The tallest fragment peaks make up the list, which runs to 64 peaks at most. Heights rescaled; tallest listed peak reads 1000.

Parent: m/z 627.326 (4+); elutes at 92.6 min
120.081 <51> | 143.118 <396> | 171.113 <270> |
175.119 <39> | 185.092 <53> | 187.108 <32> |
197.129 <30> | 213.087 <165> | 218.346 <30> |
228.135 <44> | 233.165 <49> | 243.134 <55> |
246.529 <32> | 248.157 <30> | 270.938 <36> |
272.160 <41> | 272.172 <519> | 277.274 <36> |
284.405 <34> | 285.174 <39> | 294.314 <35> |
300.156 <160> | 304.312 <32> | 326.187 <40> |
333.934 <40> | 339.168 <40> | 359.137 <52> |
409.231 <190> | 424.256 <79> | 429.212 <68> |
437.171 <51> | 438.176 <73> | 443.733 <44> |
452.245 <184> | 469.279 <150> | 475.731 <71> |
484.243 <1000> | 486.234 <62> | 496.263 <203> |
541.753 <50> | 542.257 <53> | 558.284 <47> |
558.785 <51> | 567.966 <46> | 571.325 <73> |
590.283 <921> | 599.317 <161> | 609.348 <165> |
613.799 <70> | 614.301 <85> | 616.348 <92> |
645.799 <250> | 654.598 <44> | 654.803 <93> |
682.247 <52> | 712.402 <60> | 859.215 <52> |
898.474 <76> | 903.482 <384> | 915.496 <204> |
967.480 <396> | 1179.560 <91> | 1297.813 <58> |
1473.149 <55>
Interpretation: IGLANFLEGIGIEPDPNM[Oxidation]LSHPR (99%)
Share of listed intensity explained: 82%
Cleavages seen: 13 of 22
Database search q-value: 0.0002
Protein's organism: Candidatus Thiodictyon
Residues whose order the peaks leave open: I1-G2, L3-N5, L7-G9, I10-I12, P16-M18
Fragment assignments:
175.119 → y1 +R
272.172 → y2 +P
409.231 → y3 +H
496.263 → y4 +S
609.348 → y5 +L
967.480 → y8 +PNM[Oxidation]
484.243 → y8^2
541.753 → y9^2 +D
1179.560 → y10 +P
590.283 → y10^2
654.803 → y11^2 +E
171.113 → b2 +IG
469.279 → b5 +LAN
616.348 → b6 +F
915.496 → b9 +LEG
903.482 → y8-CH4SO
452.245 → y8-CH4SO^2
475.731 → y8-NH3^2
558.284 → y10-CH4SO^2
645.799 → y11-H2O^2
599.317 → b6-NH3
712.402 → b7-NH3
898.474 → b9-NH3
143.118 → a2
185.092 → internal PD-CO
213.087 → internal PD
228.135 → internal GIG
243.134 → internal LE
300.156 → internal LEG
359.137 → internal PNM[Oxidation]
120.081 → imm(F)
542.257 → y9^2+i
558.785 → y10-CH4SO^2+i

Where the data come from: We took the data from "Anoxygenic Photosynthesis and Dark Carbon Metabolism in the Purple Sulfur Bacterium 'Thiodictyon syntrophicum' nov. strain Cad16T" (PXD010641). organism=Candidatus Thiodictyon syntrophicum str. Cad16. Recorded for this sample: strain: Cad16T; genome: GCA_002813775.1; material: cells from in situ dialysis bag culture; medium: autotrophic Pfennig's medium II; setting: Lake Cadagno chemocline, in situ. The peptides result from digestion with trypsin. MS/MS on Q Exactive, fragmentation by HCD.